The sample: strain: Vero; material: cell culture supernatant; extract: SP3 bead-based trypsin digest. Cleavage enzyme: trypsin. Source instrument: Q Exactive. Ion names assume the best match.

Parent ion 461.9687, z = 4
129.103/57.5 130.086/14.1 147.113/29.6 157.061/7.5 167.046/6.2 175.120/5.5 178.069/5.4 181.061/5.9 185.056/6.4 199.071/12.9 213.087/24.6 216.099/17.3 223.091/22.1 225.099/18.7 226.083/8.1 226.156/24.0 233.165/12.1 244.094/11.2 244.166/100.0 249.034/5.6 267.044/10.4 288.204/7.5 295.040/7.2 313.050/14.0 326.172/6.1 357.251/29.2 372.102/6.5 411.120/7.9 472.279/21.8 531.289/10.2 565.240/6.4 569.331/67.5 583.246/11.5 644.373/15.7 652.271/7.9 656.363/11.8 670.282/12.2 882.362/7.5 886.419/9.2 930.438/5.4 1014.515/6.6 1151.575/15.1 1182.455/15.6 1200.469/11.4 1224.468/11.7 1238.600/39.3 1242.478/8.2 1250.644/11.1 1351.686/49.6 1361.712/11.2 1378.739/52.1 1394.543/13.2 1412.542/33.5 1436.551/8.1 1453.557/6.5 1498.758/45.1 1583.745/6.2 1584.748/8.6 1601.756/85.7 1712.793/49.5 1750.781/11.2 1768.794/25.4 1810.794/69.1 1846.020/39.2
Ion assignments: 147.113 y(1) | 244.166 y(2) | 357.251 y(3) | 472.279 y(4) | 569.331 y(5) | 656.363 y(6) | 886.419 y(8) | 1014.515 y(9) | 1151.575 y(10) | 1238.600 y(11) | 1351.686 y(12) | 1498.758 y(13) | 1601.756 y(14) | 244.094 b(2) | 129.103 y(1)-H2O | 130.086 y(1)-NH3 | 226.156 y(2)-H2O | 1583.745 y(14)-H2O | 1584.748 y(14)-NH3 | 1712.793 y(15)-H2O | 226.083 b(2)-H2O | 216.099 a(2) | 213.087 PD internal | 225.099 SH internal | 326.172 PDL internal
Candidate peptides:
#1 NECFLSHKDDSPDLPK (99%)
Modified residues: none
Precursor error: +2.5 ppm
Cleavages seen: 13 of 15
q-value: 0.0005
From protein: Albumin (ALB, P02769)
Position in protein: 123-138